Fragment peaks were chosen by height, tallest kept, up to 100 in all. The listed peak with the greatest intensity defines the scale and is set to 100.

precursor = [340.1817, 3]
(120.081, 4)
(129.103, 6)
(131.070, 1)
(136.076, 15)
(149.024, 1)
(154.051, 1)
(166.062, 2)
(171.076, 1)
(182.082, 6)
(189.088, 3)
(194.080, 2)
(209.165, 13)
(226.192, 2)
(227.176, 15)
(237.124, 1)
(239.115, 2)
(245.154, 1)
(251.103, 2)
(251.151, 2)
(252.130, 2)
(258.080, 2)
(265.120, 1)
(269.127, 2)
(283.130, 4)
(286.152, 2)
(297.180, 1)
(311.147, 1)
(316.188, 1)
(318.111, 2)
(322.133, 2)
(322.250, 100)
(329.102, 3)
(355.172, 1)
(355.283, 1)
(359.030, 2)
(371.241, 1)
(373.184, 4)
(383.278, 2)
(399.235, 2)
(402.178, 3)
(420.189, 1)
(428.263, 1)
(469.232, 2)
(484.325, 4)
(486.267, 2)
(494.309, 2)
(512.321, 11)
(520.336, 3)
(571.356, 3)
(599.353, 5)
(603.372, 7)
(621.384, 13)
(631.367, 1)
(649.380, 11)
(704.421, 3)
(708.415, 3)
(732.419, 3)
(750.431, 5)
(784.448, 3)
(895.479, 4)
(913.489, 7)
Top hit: SERLIHTY
Est. probability: 99%
Other possibilities: none
Modified residues: none | Calculated monoisotopic mass: 1017.5243 Da | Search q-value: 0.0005 | From protein: PC-esterase domain-containing protein 1A (PCED1A, Q9H1Q7) | Position in protein: 432-439 | Observed mass: 1017.523 Da | Order not shown by the fragments: S1-R3
Peak annotations: imm Y = 136.076, y7-H2O = 913.489, y1 = 182.082, b5 = 599.353, b3 = 373.184, y2 = 283.130, a5 = 571.356, y6-H2O = 784.448, a2 = 189.088, y3-H2O = 402.178, b4 = 486.267, y2-H2O = 265.120, b3-H2O = 355.172, y3 = 420.189

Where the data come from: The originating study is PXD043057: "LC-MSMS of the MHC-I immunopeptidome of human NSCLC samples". The analysed material came from Homo sapiens. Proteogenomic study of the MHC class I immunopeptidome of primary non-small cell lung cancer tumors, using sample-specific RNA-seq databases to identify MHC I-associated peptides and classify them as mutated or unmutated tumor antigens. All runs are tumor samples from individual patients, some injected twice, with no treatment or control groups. Digestion protocol: none (no protease). Mass spectrometer: orbitrap.